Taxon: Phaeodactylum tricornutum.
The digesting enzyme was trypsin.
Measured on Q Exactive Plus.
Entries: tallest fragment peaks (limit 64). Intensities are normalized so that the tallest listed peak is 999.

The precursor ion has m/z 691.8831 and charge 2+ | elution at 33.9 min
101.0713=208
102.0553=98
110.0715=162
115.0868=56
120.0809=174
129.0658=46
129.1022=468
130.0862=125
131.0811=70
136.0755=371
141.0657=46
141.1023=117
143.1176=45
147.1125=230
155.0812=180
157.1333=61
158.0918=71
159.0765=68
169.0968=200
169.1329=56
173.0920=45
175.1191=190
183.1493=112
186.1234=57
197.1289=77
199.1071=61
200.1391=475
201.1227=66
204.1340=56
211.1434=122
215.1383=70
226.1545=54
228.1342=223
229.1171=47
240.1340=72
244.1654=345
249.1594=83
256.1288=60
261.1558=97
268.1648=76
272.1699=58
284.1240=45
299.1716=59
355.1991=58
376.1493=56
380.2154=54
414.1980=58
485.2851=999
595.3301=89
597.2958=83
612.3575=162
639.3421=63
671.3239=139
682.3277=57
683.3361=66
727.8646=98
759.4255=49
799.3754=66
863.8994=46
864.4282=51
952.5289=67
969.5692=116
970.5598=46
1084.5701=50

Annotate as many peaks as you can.
a1 101.0713
imm F 120.0809
b1 129.0658
y1-17 158.0918
y1 175.1191
a2 200.1391
b2 228.1342
y2 272.1699
internal-ADP 284.1240
b3 299.1716
y6^2+ 380.2154
b4 414.1980
y8^2+ 485.2851
y5-17 595.3301
y5 612.3575
y6 759.4255
y8-17 952.5289
y8 969.5692

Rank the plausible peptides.
(cam)-AVADPLFPSRPR (confidence 85%)

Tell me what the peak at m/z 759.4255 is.
Ion y6 is the peak at m/z 759.4255: the last 6 residues (FPSRPR), charge 1+.

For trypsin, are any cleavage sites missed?
Zero.

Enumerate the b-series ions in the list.
b1, b2, b3 and b4.

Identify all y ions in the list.
y1, y2, y5, y6 and y8.